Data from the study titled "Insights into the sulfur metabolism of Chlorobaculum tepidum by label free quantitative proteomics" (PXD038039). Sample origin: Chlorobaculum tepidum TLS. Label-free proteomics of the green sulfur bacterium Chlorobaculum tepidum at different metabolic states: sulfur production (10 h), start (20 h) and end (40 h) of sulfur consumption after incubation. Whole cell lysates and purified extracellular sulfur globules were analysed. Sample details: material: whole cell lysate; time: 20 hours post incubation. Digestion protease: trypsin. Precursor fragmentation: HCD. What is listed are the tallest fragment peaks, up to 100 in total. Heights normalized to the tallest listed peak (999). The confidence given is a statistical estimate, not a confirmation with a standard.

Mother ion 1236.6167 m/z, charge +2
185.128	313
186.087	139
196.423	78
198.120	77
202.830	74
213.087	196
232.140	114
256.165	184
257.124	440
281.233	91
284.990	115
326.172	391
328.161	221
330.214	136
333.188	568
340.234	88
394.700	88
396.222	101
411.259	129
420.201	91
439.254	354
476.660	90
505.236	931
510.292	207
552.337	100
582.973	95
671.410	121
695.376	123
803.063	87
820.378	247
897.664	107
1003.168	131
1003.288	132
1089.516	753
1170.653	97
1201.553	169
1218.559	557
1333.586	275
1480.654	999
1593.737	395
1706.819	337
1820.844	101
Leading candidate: AIAGQPDILIFDEPTASLDGDTGR
Probability: 99%
Mods: none; Monoisotopic mass: 2471.2180 Da; Precursor mass error: +0.3 ppm; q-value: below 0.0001; From protein: ABC-type export system, ATP-binding subunit (CT0552, Q8KEY0); Protein positions: 160-183; Organism: Chlorobaculum tepidum; Measured neutral mass: 2471.219 Da
Identified fragments:
1480.654,y14
505.236,y5
1089.516,y11
333.188,y3
1218.559,y12
257.124,int AGQ
1593.737,y15
326.172,int PDI
439.254,int PDIL
1706.819,y16
185.128,b2
1333.586,y13
820.378,y8
213.087,int PD
256.165,b3
186.087,int GQ
232.140,y2
552.337,int PDILI